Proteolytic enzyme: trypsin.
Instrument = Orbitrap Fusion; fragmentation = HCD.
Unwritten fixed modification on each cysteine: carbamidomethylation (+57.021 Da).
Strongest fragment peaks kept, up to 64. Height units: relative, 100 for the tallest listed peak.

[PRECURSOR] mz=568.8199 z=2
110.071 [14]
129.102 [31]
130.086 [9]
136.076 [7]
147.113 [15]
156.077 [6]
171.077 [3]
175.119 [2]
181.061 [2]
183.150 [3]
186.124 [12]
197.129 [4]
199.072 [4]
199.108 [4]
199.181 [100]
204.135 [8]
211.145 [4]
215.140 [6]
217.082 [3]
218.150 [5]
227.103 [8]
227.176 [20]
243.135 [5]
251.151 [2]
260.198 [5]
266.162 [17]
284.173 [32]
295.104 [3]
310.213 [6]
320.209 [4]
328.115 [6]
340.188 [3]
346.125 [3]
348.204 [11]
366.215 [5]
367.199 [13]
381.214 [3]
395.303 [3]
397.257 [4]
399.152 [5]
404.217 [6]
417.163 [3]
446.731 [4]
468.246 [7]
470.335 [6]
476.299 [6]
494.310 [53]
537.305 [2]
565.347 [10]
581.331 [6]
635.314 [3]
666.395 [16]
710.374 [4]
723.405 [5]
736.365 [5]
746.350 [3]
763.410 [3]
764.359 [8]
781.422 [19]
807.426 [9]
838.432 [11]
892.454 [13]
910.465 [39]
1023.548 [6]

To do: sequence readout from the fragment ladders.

Precursor at m/z 568.8199 and 2+, hence neutral mass 1135.625 Da.

y ions: C-terminus first, starting mass water plus a proton (19.018):
y1 147.113: +128.095 = K
y2 284.173: +137.060 = H
y3 397.257: +113.084 = L/I
y4 494.310: +97.053 = P
y5 565.347: +71.037 = A
y6 666.395: +101.048 = T
y7 781.422: +115.027 = D
y8 910.465: +129.043 = E
y9 1023.548: +113.083 = L/I
From: last y ion; to: whole peptide (MH+); difference: 113.08 = L/I

Matched to LIEDTAPLHK, 1135.624 Da calc. Telling L from I takes more than these masses.

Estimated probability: 99%
Ions assigned: y1+ = 147.113, y2+ = 284.173, y3+ = 397.257, y4+ = 494.310, y5+ = 565.347, y6+ = 666.395, y7+ = 781.422, y8+ = 910.465, y9+ = 1023.548, b2+ = 227.176, y1-H2O+ = 129.102, y1-NH3+ = 130.086, y2-H2O+ = 266.162, y4-H2O+ = 476.299, y7-H2O+ = 763.410, y8-H2O+ = 892.454, y8-H2O++ = 446.731, a2+ = 199.181, internal-PL-CO = 183.150, internal-DT-H2O = 199.072, internal-PL = 211.145, internal-IE-CO = 215.140, internal-DT = 217.082, internal-IE = 243.135, internal-LH = 251.151, internal-EDT-H2O = 328.115, internal-EDT = 346.125, internal-PLH = 348.204, internal-EDTA = 417.163, Imm-H = 110.071